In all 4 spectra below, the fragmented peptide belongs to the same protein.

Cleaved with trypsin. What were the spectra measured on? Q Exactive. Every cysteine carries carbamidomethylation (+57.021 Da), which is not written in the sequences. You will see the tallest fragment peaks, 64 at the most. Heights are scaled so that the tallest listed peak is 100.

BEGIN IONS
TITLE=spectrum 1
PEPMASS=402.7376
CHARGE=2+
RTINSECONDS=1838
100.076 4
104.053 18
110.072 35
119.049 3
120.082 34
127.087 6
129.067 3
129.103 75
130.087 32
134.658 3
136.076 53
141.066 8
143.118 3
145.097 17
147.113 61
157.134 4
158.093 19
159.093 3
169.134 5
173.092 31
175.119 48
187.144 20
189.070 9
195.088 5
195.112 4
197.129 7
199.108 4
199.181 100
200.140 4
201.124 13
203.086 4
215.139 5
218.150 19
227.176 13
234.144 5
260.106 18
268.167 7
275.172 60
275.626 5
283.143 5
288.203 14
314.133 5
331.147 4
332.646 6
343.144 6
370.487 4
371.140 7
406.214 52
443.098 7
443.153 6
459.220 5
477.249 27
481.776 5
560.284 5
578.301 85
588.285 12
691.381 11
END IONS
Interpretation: LLTAMGAK
Estimated confidence: very high
Labelled peaks: 147.11: y1, 218.15: y2, 275.17: y3, 406.21: y4, 477.25: y5, 578.30: y6, 691.38: y7, 227.18: b2, 129.10: y1-H2O, 130.09: y1-NH3, 200.14: y2-H2O, 201.12: y2-NH3, 560.28: y6-H2O, 199.18: a2, 129.07: GA internal, 145.10: TA-CO internal, 173.09: TA internal, 187.14: LT-CO internal, 189.07: MG internal, 197.13: LT-H2O internal, 203.09: AM internal, 215.14: LT internal, 260.11: AMG internal, 331.15: AMGA internal, 104.05: M immonium

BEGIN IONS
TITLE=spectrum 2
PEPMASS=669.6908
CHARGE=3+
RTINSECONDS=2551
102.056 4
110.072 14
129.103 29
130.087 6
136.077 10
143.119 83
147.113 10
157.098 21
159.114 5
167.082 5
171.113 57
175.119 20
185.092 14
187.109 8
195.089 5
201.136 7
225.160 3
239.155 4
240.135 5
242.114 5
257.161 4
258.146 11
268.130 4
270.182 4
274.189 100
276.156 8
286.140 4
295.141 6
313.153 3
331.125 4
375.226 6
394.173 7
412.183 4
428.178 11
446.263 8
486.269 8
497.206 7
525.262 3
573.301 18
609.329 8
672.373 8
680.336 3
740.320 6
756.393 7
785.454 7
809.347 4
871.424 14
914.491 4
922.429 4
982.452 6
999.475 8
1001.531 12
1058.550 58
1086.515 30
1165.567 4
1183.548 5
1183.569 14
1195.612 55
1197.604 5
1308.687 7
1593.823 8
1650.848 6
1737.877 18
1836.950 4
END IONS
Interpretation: AVVSGPSTLHGSELVSPDVR
Estimated confidence: very high
Labelled peaks: 175.12: y1, 274.19: y2, 486.27: y4, 573.30: y5, 672.37: y6, 785.45: y7, 914.49: y8, 1001.53: y9, 1058.55: y10, 1195.61: y11, 1308.69: y12, 1593.82: y15, 1650.85: y16, 1737.88: y17, 1836.95: y18, 171.11: b2, 270.18: b3, 257.16: y2-NH3, 143.12: a2, 159.11: VS-CO internal, 167.08: PS-H2O internal, 185.09: PS internal, 187.11: VS internal, 195.09: HG internal, 242.11: SGP internal, 268.13: PST-H2O internal, 286.14: PST internal, 102.06: E immonium, 110.07: H immonium
Probably co-isolated: GVPSQDFYAVEK (2+), giving 147.11: y1, 157.10: b2, 276.16: y2, 375.23: y3, 446.26: y4, 609.33: y5, 756.39: y6, 871.42: y7, 999.48: y8, 1086.52: y9, 1183.57: y10

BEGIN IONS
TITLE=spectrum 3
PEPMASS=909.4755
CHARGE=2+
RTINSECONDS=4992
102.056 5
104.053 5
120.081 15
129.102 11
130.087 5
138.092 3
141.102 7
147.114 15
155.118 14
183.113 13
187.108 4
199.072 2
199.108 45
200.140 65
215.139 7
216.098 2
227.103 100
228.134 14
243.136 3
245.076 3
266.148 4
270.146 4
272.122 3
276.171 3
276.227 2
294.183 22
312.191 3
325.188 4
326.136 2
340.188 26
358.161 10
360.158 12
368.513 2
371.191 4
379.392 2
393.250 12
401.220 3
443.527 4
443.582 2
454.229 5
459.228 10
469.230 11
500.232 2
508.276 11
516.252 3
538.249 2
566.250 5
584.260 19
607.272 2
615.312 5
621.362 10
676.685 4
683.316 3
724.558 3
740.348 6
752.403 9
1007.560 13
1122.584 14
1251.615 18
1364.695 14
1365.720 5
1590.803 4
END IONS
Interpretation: NLPEIEDVGVMLDVFK
Estimated confidence: very high
Labelled peaks: 147.11: y1, 294.18: y2, 393.25: y3, 508.28: y4, 621.36: y5, 752.40: y6, 1007.56: y9, 1122.58: y10, 1251.62: y11, 1364.70: y12, 1590.80: y14, 228.13: b2, 325.19: b3, 454.23: b4, 129.10: y1-H2O, 130.09: y1-NH3, 276.17: y2-H2O, 200.14: a2, 272.12: DVG internal, 340.19: LPE internal, 358.16: IED internal, 360.16: MLD internal, 371.19: DVGV internal, 401.22: GVML internal, 459.23: VMLD internal, 469.23: PEIE internal, 584.26: PEIED internal, 102.06: E immonium, 104.05: M immonium, 120.08: F immonium

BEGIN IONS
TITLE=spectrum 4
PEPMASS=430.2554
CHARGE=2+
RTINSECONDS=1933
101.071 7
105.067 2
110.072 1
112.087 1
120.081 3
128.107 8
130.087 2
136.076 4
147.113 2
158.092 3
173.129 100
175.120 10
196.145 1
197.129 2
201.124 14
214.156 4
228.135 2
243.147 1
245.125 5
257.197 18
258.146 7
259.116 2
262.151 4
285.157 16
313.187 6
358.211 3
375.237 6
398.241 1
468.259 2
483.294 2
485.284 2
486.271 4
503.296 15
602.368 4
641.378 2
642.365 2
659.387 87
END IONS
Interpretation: SIGVQISR
Estimated confidence: very high
Labelled peaks: 175.12: y1, 262.15: y2, 375.24: y3, 503.30: y4, 602.37: y5, 659.39: y6, 201.12: b2, 258.15: b3, 158.09: y1-NH3, 245.13: y2-NH3, 358.21: y3-NH3, 485.28: y4-H2O, 486.27: y4-NH3, 243.15: y4-H2O++, 641.38: y6-H2O, 642.37: y6-NH3, 173.13: a2, 228.14: VQ internal, 285.16: GVQ internal, 398.24: IGVQ internal, 101.07: Q immonium, 112.09: R-NH3 immonium

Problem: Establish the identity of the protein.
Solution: UDP-N-acetylglucosamine 1-carboxyvinyltransferase (murA, A0A0B7GSU2, Treponema phagedenis).

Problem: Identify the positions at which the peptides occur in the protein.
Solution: NLPEIEDVGVMLDVFK (43-58), LLTAMGAK (197-204), AVVSGPSTLHGSELVSPDVR (360-379), SIGVQISR (416-423).

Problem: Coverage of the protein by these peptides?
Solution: The peptides include 52 of the 428 residues of the protein (12%).